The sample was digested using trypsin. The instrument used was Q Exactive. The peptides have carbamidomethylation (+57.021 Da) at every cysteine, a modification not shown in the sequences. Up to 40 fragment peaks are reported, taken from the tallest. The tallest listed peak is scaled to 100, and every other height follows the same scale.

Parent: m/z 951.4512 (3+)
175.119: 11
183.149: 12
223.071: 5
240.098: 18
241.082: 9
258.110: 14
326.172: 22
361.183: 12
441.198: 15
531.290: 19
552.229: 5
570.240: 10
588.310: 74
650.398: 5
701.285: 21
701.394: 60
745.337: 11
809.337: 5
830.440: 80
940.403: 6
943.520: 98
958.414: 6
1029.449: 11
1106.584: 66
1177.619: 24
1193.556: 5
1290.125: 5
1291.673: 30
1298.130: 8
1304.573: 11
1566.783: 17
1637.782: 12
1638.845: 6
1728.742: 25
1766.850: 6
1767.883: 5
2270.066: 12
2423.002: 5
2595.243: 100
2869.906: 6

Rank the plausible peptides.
{"EQPLDDEMKEAFQNAYLELGGLGER": 0.99}

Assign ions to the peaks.
175.12 = y1 | 240.10 = b2-H2O | 241.08 = b2-NH3 | 258.11 = b2 | 326.17 = PLD internal | 361.18 = y3 | 441.20 = PLDD internal | 531.29 = y5 | 570.24 = PLDDE internal | 588.31 = y6 | 701.29 = PLDDEM internal | 701.39 = y7 | 809.34 = b7-H2O | 830.44 = y8 | 943.52 = y9 | 1106.58 = y10 | 1177.62 = y11 | 1291.67 = y12 | 1298.13 = y23++ | 1566.78 = y14 | 1728.74 = b15-H2O | 1766.85 = y16 | 2270.07 = y20 | 2595.24 = y23

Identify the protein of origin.
Sodium/potassium-transporting ATPase subunit alpha (atp1a1b, A0A6P6KQ07, Carassius auratus), residues 529 to 553.

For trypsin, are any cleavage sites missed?
1; cleavage was missed after K9.

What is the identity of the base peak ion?
m/z 2595.243 corresponds to y23, i.e. the last 23 residues (PLDDEMKEAFQNAYLELGGLGER), charge 1+.